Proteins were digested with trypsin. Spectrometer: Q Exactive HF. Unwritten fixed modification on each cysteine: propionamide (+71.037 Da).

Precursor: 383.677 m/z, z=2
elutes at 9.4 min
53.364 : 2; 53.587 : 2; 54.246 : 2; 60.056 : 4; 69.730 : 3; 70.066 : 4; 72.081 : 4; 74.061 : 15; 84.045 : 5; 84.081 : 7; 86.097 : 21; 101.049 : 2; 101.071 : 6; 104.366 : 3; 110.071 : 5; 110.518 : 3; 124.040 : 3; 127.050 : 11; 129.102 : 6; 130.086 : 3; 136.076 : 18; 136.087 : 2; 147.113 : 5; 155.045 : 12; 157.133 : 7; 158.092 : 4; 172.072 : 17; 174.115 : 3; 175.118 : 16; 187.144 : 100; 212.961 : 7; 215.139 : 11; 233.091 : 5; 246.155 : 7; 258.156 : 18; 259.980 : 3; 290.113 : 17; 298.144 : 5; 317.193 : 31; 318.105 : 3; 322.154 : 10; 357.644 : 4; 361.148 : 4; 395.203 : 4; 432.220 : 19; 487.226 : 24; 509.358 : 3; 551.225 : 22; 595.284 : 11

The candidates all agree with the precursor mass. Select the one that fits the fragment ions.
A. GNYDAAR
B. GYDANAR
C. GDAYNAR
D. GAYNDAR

A, that is, GNYDAAR. Matched ions (b and y): 7 for A, 2 for B, 2 for C and 2 for D.

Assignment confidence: 98%
Ions assigned:
- y3, 317.193
- y4, 432.220
- Y immonium, 136.076
- b2, 172.072
- y1, 175.118
- b2-NH3, 155.045
- y5, 595.284
- y2, 246.155
- y5^2+, 298.144
- y1-NH3, 158.092
- b3-NH3, 318.105